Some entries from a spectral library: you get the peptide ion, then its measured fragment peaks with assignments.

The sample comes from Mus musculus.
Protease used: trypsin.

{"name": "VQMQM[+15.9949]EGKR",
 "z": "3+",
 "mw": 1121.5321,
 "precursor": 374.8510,
 "mz": [101.0712,102.0551,104.0530,110.0714,112.0870,115.0866,116.0706,117.1023,120.0809,127.0501,129.0657,129.1022,130.0500,130.0864,136.0751,141.1015,143.0813,145.0608,147.1127,149.0738,155.0810,158.0919,166.0609,167.0810,173.0551,175.1189,183.1120,183.1481,184.1081,187.1436,194.0803,200.1391,201.1234,209.0902,211.1076,226.1161,226.1366,227.1018,228.1338,235.0809,237.1345,239.1124,240.0975,240.1342,243.0786,252.1085,260.1070,261.1545,267.1082,272.1698,276.1343,287.0061,289.0039,294.1803,302.1655,303.2127,311.2062,327.5123,342.1789,357.0676,359.0654,360.2347,361.6638,365.6998,366.1744,371.1373,372.1861,382.6903,392.6548,398.6927,401.6612,410.1705,416.2092,418.6877,430.6910,448.2104,453.7453,456.2221,465.2293,466.7150,471.2326,471.7274,475.2264,479.2620,489.2766,499.2609,500.2460,503.2317,503.7278,523.2740,534.2732,572.3152,574.2899,585.2592,602.2785,611.2776,620.3037,636.3085,700.3722,764.3700],
 "intensity": [26,22,26,80,7,8,7,26,8,37,11,100,7,30,12,7,7,13,37,11,7,13,8,22,10,73,8,8,9,14,6,6,21,7,14,6,9,7,18,9,21,7,6,7,8,12,13,7,7,7,6,7,6,8,6,13,11,7,18,20,11,21,33,19,42,10,7,9,8,6,9,21,21,14,7,22,12,26,10,6,18,33,7,12,21,6,11,22,41,6,10,29,6,28,7,9,7,19,10,12],
 "ion": ["Q immonium","E immonium","M immonium","","R-NH3 immonium","","","","","","","","","","","","","","","","","y1-NH3","","","","y1","","","","","","a2","","","b2-NH3","","","","b2","","","","","","","","","","","","","","","","","y2","","","","","","y3","","","","","","y6++","","","","","y7-CH4SO++","","","y7++","","","","","","","","","y4","","","y8-H2O++","y8-NH3++","","","y5-CH4SO","","","","","","y5","y6-CH4SO","y6"]}
Confidence: firm

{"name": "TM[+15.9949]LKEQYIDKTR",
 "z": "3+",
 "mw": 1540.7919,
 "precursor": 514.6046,
 "mz": [101.0716,102.0552,110.0716,120.0809,124.0393,129.1022,130.0861,136.0756,147.1127,150.0548,151.0625,154.0499,155.0816,157.0968,167.0819,169.0613,173.1286,175.1188,185.0918,191.1180,195.1127,201.1225,210.0252,212.1392,214.0531,226.1181,230.1493,233.1657,240.1341,242.1865,244.1290,249.0899,251.1498,258.1454,260.1482,276.1659,286.1414,316.0978,316.6914,359.1941,371.2322,375.2233,399.1371,404.2614,405.7255,409.7256,414.7334,430.2761,433.2126,441.7241,453.7406,459.5905,459.9250,464.7870,473.7567,478.5981,482.7686,487.2719,493.2718,493.6072,502.2660,505.7620,517.7671,518.2702,519.2881,522.2918,526.7760,543.3625,582.3044,590.8184,591.3198,593.3310,594.3392,601.3011,632.3740,634.3584,638.3586,639.3456,642.3520,647.3594,654.3908,671.4188,677.3716,688.8800,694.3823,695.3801,698.3901,720.8855,747.3658,768.3684,782.4566,786.4555,795.4360,800.4619,810.4101,846.4361,892.4503,910.4390,923.4922,1052.5388],
 "intensity": [6,10,20,11,4,100,9,43,17,7,7,3,3,15,5,3,5,26,13,3,6,4,3,7,15,5,16,4,6,6,4,19,3,6,4,10,6,5,5,8,4,4,4,34,5,3,6,10,4,6,5,4,4,11,3,5,6,3,11,15,7,6,3,4,65,6,6,12,4,16,16,6,8,5,29,3,3,4,4,18,4,24,4,6,3,6,4,5,9,4,4,7,18,67,4,5,5,6,8,13],
 "ion": ["Q immonium","E immonium","","","","","","Y immonium","","","","","","","","","","y1","b2-CH4SO","","","","","","","","","","","","","b2","","","y4++","y2","","","y5++","","","","","y3","","","","","","","y7-NH3++","","","","","","","","precursor-CH4SO+++","precursor-CH4SO+++ isotope","y4-NH3","","y8-H2O++","y8-H2O++ isotope","y4","","y8++","","y9-NH3++","y9++","y9++ isotope","","","b5-H2O","y5","","y10-H2O++","","","y10++","","","","y11-CH4SO++","","","","y11++","b6","","","","y6","","","b7-CH4SO","","b7","y7","y8"]}
Confidence: firm